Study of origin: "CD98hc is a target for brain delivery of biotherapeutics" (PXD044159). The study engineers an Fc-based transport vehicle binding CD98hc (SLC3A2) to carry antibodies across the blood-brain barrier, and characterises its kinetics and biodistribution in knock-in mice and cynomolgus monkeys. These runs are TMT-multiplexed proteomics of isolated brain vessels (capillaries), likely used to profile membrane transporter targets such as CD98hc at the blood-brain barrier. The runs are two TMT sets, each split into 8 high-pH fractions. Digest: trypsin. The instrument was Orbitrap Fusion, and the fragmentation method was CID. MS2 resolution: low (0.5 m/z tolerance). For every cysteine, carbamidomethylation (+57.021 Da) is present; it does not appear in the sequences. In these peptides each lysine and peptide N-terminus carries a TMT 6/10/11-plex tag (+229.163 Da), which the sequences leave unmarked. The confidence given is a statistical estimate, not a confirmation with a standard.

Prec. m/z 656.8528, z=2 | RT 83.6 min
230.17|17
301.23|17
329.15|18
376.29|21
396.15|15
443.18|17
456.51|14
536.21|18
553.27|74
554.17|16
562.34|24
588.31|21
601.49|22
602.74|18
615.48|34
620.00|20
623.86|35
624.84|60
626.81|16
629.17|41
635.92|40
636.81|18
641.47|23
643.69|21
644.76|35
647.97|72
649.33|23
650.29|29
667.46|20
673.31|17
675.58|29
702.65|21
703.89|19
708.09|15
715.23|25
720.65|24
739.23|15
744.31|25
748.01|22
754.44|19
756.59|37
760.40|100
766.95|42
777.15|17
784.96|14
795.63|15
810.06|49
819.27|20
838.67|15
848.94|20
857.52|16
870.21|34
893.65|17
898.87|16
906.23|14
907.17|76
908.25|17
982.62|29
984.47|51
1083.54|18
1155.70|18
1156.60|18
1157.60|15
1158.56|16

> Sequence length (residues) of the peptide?
9 residues long.

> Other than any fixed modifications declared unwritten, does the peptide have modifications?
Negative.

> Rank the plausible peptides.
VNWMPPPSR
Confidence in the match: 95%
Runners-up: nothing close

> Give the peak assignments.
301.23 [a1], 329.15 [b1], 443.18 [b2], 536.21 [y5-NH3], 553.27 [y5], 554.17 [y5 13C], 647.97 [precursor-H2O²⁺], 760.40 [b4], 857.52 [b5], 870.21 [y7], 984.47 [y8]

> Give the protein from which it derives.
Putative tenascin-XA (TNXA, Q16473), residues 262 to 270 (other genes whose proteins hold it: 1).

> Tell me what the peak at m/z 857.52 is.
m/z 857.52, ion b5, the first 5 residues (VNWMP), charge 1+.